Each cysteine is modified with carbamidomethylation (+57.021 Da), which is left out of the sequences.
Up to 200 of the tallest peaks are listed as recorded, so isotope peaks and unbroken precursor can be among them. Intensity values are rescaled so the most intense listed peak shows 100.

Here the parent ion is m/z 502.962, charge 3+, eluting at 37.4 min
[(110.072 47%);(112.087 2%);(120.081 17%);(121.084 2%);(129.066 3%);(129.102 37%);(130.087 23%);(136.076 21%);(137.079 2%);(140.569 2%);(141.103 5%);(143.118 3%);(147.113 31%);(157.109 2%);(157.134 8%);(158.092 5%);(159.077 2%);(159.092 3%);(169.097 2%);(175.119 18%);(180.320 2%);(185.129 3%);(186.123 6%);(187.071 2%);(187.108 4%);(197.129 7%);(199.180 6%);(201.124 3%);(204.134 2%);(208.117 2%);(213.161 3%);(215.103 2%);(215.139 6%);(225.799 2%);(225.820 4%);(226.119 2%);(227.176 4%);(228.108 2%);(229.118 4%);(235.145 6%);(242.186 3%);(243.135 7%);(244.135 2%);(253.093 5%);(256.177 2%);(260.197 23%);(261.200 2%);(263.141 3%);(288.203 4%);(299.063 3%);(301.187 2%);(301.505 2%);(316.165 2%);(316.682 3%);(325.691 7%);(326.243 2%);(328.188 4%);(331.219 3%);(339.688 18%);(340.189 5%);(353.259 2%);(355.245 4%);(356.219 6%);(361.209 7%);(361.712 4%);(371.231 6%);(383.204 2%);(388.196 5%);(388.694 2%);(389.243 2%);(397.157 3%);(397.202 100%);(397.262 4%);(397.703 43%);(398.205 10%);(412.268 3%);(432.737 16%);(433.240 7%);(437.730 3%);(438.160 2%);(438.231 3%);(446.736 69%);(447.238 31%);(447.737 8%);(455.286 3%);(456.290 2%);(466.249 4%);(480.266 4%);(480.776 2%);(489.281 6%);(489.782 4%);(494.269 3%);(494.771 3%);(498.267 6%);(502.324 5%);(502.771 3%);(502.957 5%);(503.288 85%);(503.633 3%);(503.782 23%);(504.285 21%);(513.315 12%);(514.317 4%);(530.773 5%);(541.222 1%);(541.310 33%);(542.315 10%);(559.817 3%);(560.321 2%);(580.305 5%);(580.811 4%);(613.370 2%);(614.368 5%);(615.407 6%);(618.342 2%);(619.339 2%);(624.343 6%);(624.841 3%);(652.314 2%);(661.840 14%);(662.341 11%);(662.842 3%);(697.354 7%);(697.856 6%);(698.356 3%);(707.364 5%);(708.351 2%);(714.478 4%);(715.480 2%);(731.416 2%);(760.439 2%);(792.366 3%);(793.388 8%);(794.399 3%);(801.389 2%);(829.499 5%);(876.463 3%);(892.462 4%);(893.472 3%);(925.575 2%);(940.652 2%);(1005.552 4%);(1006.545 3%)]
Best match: RVVGEHDVLIEIK
Match confidence: confident, 99%
Chemical formula: C67H115N19O20
Monoisotopic mass: 1505.8566 Da
Intensity explained: 60%
Bonds covered: 11 of 12
Measured neutral mass: 1505.864 Da
Peak annotations:
- 110.072: immonium H
- 112.087: immonium R-NH3
- 120.081: b2-NH3++
- 129.102: y1-H2O+
- 130.087: y1-NH3+
- 147.113: y1+
- 159.077: GE-CO internal
- 187.071: GE internal
- 187.108: DV-CO internal
- 199.180: LI-CO internal
- 213.161: VL internal
- 215.103: DV internal
- 215.139: IE-CO internal
- 227.176: LI internal
- 242.186: y2-H2O+
- 243.135: IE internal
- 244.135: IE internal isotope
- 253.093: HD internal
- 256.177: b2+
- 260.197: y2+
- 261.200: y2+ isotope
- 326.243: VLI internal
- 328.188: DVL internal
- 339.688: b6++
- 340.189: b6++ isotope
- 355.245: b3+
- 356.219: LIE internal
- 371.231: y3-H2O+
- 388.196: b7-H2O++
- 388.694: b7-H2O++ isotope
- 389.243: y3+
- 397.202: b7++
- 397.703: b7++ isotope
- 398.205: b7++ 2nd isotope
- 412.268: b4+
- 437.730: b8-H2O++
- 438.231: b8-H2O++ isotope
- 446.736: b8++
- 447.238: b8++ isotope
- 447.737: b8++ 2nd isotope
- 455.286: VLIE internal
- 494.269: b9-H2O++
- 494.771: b9-H2O++ isotope
- 502.957: precursor+++
- 513.315: a5+
- 514.317: a5+ isotope
- 541.310: b5+
- 542.315: b5+ isotope
- 559.817: b10++
- 560.321: b10++ isotope
- 615.407: y5+
- 624.343: b11++
- 624.841: b11++ isotope
- 714.478: y6+
- 715.480: y6+ isotope
- 793.388: b7+
- 829.499: y7+
- 892.462: b8+
- 893.472: b8+ isotope
- 1005.552: b9+

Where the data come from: Sample species: Streptomyces peucetius subsp. caesius. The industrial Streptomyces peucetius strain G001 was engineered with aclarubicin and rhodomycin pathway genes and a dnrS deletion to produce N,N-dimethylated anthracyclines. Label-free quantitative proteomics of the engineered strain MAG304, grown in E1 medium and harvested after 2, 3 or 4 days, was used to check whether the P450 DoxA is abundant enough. Proteolytic enzyme: trypsin. Instrument: Q Exactive HF; fragmentation: HCD.